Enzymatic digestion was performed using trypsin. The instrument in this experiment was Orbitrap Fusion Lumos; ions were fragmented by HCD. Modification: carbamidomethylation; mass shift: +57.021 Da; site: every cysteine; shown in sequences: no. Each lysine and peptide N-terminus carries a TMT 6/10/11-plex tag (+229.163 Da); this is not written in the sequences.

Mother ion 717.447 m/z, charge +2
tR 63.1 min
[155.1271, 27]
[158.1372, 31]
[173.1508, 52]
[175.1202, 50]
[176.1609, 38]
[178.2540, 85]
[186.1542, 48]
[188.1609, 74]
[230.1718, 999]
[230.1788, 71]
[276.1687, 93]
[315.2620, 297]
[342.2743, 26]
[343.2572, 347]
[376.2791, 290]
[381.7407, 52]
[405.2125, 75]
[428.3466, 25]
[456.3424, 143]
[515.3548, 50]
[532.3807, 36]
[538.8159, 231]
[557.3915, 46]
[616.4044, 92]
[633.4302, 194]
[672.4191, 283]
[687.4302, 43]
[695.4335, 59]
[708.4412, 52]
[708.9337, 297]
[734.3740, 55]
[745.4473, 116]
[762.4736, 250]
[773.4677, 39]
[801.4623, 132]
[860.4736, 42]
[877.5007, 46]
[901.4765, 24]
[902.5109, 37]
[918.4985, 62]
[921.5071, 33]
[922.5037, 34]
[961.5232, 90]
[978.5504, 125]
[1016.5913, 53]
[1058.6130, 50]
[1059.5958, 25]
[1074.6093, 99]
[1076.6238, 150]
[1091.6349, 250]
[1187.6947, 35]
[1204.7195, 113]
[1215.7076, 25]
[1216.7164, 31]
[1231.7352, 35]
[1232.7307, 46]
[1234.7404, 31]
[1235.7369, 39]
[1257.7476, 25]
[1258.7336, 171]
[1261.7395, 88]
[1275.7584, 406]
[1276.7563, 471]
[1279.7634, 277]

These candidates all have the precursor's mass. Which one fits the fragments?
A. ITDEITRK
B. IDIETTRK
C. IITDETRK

C
Looking at matched b and y ions, we get 8 for A, 8 for B and 15 for C.

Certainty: 99%
Matched peaks: cleaved tag = 230.1718, b(1) = 343.2572, precursor-NH3²⁺ = 708.9337, a(1) = 315.2620, y(1) = 376.2791, b(4) = 672.4191, y(7) = 1091.6349, y(4) = 762.4736, y(3) = 633.4302, b(2) = 456.3424, b(5) = 801.4623, y(6) = 978.5504, y(4)-NH3 = 745.4473, y(7)-NH3 = 1074.6093, y(3)-NH3 = 616.4044, y(6)-NH3 = 961.5232, precursor-H2O²⁺ = 708.4412, y(4)²⁺ = 381.7407, y(2)-NH3 = 515.3548, b(7) = 1058.6130, y(5) = 877.5007, b(3) = 557.3915, y(5)-NH3 = 860.4736, a(5) = 773.4677, b(6) = 902.5109, y(2) = 532.3807, a(2) = 428.3466